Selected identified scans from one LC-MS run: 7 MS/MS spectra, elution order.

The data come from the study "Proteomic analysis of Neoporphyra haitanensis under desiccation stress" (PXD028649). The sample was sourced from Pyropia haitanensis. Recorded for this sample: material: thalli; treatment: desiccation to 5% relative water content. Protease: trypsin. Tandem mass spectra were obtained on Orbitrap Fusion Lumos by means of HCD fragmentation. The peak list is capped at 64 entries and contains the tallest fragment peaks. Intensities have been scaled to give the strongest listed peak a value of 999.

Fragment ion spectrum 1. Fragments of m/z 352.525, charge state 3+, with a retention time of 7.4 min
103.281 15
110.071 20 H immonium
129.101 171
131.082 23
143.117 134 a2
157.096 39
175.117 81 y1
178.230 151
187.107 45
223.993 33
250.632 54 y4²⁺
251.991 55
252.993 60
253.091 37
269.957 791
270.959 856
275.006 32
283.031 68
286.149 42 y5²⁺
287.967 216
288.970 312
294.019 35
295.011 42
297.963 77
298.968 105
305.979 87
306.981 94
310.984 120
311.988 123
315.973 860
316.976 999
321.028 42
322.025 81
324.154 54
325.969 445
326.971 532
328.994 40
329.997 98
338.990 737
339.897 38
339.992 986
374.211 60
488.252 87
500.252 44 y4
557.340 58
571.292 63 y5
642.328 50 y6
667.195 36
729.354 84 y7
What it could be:
#1 AVGVSAAHTSR (fairly high, 90%)
Theoretical neutral mass: 1054.5520 Da | From protein: Uncharacterized protein (I4F81_012735, A0ACC3CK42) | Precursor neutral mass: 1054.553 Da

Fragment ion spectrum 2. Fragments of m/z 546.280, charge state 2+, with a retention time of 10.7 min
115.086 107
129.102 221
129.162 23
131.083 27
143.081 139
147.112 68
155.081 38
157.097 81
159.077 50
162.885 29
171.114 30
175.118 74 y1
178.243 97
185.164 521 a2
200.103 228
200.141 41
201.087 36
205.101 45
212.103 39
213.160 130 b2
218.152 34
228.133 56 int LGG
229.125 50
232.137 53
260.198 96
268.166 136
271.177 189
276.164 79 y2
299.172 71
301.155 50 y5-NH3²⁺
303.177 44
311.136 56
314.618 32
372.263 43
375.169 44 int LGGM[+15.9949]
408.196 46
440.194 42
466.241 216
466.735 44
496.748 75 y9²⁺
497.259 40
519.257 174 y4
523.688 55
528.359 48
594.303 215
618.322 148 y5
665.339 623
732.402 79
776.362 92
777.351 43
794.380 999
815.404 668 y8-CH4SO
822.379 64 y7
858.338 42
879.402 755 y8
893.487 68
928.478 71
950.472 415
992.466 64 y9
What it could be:
#1 VLGGM[+15.9949]VNETR (high, 99%)
Theoretical neutral mass: 1090.5441 Da | From protein: Uncharacterized protein (I4F81_001442, A0ACC3BLP7) | Precursor neutral mass: 1090.545 Da

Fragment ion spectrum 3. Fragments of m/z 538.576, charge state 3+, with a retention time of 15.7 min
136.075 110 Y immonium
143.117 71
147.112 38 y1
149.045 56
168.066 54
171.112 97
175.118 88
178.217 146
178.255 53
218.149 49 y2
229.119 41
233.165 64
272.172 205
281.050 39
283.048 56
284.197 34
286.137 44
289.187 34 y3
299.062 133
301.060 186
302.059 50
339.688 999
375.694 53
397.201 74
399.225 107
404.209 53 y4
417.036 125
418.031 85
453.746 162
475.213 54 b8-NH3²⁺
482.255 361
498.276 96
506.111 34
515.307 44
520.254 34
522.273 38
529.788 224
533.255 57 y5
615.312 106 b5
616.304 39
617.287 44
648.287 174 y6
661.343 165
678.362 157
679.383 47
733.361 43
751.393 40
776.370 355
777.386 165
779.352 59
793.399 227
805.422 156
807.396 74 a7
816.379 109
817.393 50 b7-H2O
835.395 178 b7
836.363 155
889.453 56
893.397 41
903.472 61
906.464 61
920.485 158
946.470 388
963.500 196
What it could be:
#1 TLRDEYGMDEDAAK (fairly high, 90%)
Theoretical neutral mass: 1612.7039 Da | Precursor neutral mass: 1612.706 Da

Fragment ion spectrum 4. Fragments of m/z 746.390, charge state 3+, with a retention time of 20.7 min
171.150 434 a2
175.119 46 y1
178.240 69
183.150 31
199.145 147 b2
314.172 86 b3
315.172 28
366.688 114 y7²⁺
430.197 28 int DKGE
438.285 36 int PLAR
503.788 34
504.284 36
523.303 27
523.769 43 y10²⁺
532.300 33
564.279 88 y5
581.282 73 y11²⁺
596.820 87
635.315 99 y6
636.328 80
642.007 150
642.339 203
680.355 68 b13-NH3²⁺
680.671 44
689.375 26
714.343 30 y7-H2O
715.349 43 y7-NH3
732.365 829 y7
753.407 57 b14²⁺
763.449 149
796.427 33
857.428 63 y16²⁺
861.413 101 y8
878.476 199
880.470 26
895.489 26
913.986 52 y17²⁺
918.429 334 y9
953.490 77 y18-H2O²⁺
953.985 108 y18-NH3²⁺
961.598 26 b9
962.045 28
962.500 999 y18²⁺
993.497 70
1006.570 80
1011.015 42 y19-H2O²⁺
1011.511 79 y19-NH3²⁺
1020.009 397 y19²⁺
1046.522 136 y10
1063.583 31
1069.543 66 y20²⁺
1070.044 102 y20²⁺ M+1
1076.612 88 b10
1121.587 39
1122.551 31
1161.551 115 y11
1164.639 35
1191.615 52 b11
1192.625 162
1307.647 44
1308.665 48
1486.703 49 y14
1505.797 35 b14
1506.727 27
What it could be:
#1 VVDPLARPIDDKGEPASNSTR (high, 99%)
Theoretical neutral mass: 2236.1448 Da | From protein: ATP synthase subunit alpha, chloroplastic (atpA, M9PQN6) | Precursor neutral mass: 2236.148 Da

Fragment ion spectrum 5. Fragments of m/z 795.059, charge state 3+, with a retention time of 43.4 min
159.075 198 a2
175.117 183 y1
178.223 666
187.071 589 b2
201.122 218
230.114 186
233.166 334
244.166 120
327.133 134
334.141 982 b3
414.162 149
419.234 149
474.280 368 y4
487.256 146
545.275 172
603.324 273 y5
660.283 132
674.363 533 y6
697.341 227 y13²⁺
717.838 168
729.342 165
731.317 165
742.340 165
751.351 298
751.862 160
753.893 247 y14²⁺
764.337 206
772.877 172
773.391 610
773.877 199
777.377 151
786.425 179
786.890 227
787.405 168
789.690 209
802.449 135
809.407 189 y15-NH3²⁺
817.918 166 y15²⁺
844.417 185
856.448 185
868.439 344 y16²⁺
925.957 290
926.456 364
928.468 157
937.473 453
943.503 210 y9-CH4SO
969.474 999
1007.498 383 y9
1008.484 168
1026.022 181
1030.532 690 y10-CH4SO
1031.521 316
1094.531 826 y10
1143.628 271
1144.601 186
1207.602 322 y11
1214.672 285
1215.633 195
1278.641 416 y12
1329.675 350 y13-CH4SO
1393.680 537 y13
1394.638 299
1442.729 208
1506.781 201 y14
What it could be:
#1 GEFLSNTQLDALSSM[+15.9949]VAEGNKR (high, 99%)
Theoretical neutral mass: 2382.1485 Da | Precursor neutral mass: 2382.155 Da

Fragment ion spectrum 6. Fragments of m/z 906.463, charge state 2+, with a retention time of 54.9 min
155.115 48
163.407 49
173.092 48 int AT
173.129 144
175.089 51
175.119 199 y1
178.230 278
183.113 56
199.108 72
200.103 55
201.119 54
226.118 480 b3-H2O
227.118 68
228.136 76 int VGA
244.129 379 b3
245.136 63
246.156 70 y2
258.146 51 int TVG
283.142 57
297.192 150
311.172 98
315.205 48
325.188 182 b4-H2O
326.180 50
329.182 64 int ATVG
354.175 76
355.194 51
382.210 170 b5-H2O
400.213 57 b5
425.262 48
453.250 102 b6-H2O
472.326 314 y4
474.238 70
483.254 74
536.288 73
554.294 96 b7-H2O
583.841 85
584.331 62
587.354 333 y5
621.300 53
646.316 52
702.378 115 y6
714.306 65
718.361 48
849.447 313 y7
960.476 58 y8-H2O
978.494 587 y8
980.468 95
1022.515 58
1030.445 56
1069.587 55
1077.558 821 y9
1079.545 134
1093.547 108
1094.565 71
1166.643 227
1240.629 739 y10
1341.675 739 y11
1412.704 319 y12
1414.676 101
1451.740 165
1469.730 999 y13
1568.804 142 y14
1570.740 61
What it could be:
#1 AATVGATYVEFDDLLAR (high, 99%)
Theoretical neutral mass: 1810.9101 Da | From protein: Uncharacterized protein (I4F81_002570, A0ACC3BQU1) | Precursor neutral mass: 1810.911 Da

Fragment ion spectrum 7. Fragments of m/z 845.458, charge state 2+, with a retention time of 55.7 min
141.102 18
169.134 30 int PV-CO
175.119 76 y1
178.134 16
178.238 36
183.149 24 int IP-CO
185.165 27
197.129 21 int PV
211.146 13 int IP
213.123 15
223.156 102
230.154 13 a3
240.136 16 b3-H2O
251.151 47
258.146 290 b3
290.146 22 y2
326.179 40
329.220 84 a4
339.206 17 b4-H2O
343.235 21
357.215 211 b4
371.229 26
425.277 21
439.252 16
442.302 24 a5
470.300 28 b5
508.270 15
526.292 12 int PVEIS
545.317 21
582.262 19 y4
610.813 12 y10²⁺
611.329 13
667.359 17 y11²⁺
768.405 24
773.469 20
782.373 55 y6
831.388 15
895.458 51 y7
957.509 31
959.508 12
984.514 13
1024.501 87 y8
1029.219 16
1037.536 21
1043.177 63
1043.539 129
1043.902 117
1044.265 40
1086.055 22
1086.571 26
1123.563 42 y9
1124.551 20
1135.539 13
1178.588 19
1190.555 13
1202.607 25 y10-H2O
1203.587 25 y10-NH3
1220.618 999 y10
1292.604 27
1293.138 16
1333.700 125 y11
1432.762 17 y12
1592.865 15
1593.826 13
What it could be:
#1 SGLVIPVEISIYEDR (high, 99%)
Theoretical neutral mass: 1688.8985 Da | Precursor neutral mass: 1688.901 Da